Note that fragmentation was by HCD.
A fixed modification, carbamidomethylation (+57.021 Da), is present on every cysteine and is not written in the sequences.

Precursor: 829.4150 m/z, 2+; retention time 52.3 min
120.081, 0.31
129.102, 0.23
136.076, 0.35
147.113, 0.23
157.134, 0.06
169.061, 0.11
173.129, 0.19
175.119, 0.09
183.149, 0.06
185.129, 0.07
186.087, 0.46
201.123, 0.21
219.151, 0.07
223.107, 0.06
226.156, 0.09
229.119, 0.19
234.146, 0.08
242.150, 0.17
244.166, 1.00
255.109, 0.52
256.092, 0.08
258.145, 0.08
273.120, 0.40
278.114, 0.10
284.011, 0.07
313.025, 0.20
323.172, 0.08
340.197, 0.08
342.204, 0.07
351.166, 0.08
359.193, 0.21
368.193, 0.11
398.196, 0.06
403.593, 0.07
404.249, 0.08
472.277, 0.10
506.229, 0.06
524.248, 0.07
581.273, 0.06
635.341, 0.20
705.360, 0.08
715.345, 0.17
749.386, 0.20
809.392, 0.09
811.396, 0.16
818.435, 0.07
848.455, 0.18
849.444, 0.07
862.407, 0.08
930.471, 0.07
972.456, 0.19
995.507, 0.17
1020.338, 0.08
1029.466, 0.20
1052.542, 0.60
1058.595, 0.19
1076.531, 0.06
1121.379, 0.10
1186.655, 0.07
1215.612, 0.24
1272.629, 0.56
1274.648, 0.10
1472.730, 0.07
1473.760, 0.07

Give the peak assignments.
147.113 [y1], 244.166 [y2], 359.193 [y3], 472.277 [y4], 635.341 [y5], 749.386 [y6], 848.455 [y7], 1052.542 [y9], 1215.612 [y10], 1272.629 [y11], 186.087 [b2], 273.120 [b3], 129.102 [y1-H2O], 226.156 [y2-H2O], 169.061 [b2-NH3], 255.109 [b3-H2O], 256.092 [b3-NH3], 368.193 [b4-H2O], 173.129 [internal-SL-CO], 201.123 [internal-SL], 229.119 [internal-ID], 258.145 [internal-SLG], 278.114 [internal-NY], 506.229 [internal-NYID], 524.248 [internal-FVNY], 120.081 [F immonium], 136.076 [Y immonium]

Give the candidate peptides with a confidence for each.
GQSLGYGFVNYIDPK
Posterior probability: 99%

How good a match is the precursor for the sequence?
We calculate m/z 829.4147, so the error is +0.4 ppm.

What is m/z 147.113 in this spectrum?
The m/z 147.113 peak is y1, meaning the last residue (K), charge 1+.

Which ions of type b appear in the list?
b2 and b3.

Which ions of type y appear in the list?
y1, y2, y3, y4, y5, y6, y7, y9, y10 and y11.